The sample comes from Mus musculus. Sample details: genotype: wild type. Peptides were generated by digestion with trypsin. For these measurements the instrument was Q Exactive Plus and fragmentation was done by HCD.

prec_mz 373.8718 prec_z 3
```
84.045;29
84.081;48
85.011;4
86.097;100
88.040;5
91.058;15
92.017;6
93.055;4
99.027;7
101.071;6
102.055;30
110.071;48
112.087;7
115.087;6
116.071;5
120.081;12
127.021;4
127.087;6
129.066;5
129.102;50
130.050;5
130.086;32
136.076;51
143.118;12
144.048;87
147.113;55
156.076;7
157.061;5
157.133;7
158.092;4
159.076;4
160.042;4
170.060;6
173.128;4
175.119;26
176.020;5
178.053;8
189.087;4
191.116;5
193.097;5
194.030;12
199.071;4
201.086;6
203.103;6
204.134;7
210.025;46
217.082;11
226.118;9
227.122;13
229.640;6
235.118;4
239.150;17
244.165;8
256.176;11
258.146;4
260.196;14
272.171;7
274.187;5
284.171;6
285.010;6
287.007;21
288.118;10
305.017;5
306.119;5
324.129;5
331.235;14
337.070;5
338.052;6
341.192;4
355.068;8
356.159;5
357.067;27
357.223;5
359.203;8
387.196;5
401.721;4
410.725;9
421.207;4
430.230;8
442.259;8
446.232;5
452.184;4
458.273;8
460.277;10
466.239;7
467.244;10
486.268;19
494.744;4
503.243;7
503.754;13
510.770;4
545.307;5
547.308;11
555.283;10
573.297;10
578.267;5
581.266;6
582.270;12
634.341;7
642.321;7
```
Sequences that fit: {"VRTESSEALK": "99%"}
Formula: C46H82N14O18; Calculated monoisotopic mass: 1118.5932 Da; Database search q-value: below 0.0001; Neutral mass: 1118.594 Da; Order not fixed by the main ion series: none
Peak annotations: 84.045 imm(E-H2O), 84.081 imm(K-NH3), 86.097 imm(L/I), 102.055 imm(E), 112.087 imm(R-NH3), 120.081 b2-NH3^2+, 129.102 y1-H2O, 130.086 y1-NH3, 147.113 y1, 239.150 b2-NH3, 256.176 b2, 260.196 y2, 288.118 int SEA, 331.235 y3, 357.223 b3, 387.196 int RTE, 458.273 a4, 460.277 y4, 486.268 b4, 510.770 y9^2+, 545.307 a5, 547.308 y5, 555.283 b5-H2O, 573.297 b5, 634.341 y6, 642.321 b6-H2O